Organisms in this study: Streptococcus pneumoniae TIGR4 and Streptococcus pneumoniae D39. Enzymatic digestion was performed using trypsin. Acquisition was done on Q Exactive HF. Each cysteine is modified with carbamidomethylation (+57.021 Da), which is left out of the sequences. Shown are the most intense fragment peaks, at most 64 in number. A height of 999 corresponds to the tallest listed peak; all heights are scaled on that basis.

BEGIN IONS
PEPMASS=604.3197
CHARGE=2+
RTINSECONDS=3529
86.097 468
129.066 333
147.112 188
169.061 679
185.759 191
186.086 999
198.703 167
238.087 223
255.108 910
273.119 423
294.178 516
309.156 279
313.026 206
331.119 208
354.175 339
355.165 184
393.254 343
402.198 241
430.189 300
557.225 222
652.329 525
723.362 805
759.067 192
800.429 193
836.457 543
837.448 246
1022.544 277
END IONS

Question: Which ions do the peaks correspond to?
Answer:
* 147.112 = y1
* 294.178 = y2
* 393.254 = y3
* 652.329 = y6
* 723.362 = y7
* 836.457 = y8
* 1022.544 = y10
* 186.086 = b2
* 273.119 = b3
* 169.061 = b2-NH3
* 255.108 = b3-H2O
* 354.175 = b4-H2O
* 355.165 = b4-NH3
* 129.066 = internal-AG
* 86.097 = imm L/I

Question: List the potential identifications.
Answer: GQSVIAGSDVFK
Match probability: 0.99
Other possibilities: nothing close

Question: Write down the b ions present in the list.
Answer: b2 and b3.

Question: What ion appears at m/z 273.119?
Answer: Identity of m/z 273.119: b3 - the first 3 residues (GQS), charge 1+.